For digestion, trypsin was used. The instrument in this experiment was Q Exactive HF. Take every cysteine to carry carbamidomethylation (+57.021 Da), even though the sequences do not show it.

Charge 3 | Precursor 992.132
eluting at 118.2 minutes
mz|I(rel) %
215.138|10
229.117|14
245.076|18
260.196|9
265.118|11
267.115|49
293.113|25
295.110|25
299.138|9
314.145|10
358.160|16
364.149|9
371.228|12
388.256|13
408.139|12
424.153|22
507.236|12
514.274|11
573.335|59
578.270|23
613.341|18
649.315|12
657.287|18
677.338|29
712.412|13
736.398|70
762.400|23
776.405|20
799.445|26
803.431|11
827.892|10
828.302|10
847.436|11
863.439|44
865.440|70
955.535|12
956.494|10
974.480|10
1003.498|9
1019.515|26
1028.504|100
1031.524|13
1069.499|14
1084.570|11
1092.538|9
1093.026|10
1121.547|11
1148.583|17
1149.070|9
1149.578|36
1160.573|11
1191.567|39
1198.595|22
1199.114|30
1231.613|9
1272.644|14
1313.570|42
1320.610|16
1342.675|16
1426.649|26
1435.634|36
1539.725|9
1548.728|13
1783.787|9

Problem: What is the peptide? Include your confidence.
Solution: MYEAEGFKIEDILDEYYEYGQQIK
Est. probability: 0.99

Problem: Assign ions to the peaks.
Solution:
1028.504: y8
736.398: y6
865.440: y7
573.335: y5
267.115: a2
1313.570: b11
1191.567: y9
1435.634: y11
1426.649: b12
293.113: internal YE
295.110: b2
424.153: b3
657.287: b11^2+
245.076: internal ED
1320.610: y10
358.160: internal IED
1069.499: b9
229.117: internal DI
1548.728: y12
388.256: y3
408.139: internal DEY
371.228: y3-NH3
265.118: internal YE-CO
847.436: y7-H2O
314.145: internal GQQ
827.892: b14^2+
260.196: y2
1539.725: b13
364.149: internal YEA

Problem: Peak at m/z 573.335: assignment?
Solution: For m/z 573.335, the assignment is y5: the last 5 residues (GQQIK), charge 1+.

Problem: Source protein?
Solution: Adenylosuccinate synthetase (purA, A0ABM5M3I2), residues 174 to 197.

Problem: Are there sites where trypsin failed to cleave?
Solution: 1 missed: after K8.

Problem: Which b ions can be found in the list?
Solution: b2, b3, b9, b11, b12, b13 and b14.